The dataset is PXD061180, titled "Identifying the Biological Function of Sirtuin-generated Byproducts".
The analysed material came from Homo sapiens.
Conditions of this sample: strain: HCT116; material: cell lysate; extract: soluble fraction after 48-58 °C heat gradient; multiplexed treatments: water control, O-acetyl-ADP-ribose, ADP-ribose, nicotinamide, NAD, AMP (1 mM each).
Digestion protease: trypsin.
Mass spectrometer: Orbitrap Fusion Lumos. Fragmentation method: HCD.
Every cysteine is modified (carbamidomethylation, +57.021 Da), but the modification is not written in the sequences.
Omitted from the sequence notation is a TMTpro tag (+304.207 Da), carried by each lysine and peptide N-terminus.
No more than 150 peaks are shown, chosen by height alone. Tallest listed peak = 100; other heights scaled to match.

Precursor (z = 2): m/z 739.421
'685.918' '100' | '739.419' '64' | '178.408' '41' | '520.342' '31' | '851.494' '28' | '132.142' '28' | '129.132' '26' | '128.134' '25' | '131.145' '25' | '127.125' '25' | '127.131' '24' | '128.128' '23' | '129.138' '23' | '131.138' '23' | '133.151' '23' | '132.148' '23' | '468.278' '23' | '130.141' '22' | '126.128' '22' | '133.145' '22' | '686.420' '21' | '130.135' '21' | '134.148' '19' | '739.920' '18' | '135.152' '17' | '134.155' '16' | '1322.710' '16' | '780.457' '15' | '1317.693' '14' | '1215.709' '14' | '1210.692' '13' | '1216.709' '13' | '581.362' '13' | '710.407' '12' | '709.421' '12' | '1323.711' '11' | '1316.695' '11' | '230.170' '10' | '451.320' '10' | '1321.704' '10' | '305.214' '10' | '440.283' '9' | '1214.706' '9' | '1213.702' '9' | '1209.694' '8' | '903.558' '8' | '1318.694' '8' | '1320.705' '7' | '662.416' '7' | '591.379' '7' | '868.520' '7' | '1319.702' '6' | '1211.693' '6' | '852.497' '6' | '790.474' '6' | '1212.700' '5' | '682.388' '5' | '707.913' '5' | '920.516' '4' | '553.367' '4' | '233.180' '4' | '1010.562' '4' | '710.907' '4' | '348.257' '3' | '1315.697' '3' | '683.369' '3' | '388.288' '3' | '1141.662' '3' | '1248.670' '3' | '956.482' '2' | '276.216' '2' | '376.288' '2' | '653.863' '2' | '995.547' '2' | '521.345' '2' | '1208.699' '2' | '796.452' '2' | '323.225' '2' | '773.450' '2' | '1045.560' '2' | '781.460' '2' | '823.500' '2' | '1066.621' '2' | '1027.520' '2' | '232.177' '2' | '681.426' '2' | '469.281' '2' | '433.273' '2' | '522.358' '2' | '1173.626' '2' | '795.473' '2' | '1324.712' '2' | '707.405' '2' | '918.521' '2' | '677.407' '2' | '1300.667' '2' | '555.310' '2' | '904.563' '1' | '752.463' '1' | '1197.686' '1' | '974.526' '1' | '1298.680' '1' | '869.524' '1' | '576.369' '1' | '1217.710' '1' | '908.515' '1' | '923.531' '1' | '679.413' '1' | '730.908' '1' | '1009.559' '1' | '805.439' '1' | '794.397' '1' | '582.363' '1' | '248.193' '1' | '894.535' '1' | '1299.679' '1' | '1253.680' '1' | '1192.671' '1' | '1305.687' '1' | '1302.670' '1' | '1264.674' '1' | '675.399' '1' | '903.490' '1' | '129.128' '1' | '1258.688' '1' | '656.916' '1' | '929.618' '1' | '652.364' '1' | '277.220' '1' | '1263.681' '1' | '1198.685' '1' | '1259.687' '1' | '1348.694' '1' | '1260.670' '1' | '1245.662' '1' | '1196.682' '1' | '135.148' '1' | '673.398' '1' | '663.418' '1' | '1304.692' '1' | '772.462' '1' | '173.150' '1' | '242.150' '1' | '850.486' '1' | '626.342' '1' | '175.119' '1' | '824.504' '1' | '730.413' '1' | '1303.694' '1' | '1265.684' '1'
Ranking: {"YSQICAK": "good"}
Modifications: only the fixed ones; Molecular formula: C53[13C]14H110N12[15N]4O18S; Backbone bonds with an ion: 6 of 6
Peak labels: 451.320: y(1); 522.358: y(2); 682.388: y(3); 795.473: y(4); 923.531: y(5); 1010.562: y(6); 468.278: b(1); 555.310: b(2); 683.369: b(3); 796.452: b(4); 956.482: b(5); 1027.520: b(6); 440.283: a(1); 730.413: parent-H2O^2; 730.908: parent-NH3^2; 739.419: parent^2; 305.214: tag ion; 126.128: tag reporter; 127.125: tag reporter; 127.131: tag reporter; 128.128: tag reporter; 128.134: tag reporter; 129.128: tag reporter; 129.132: tag reporter; 129.138: tag reporter; 130.135: tag reporter; 130.141: tag reporter; 131.138: tag reporter; 131.145: tag reporter; 132.142: tag reporter; 132.148: tag reporter; 133.145: tag reporter; 133.151: tag reporter; 134.148: tag reporter; 134.155: tag reporter; 135.148: tag reporter; 135.152: tag reporter; 469.281: b(1)+i; 739.920: parent^2+i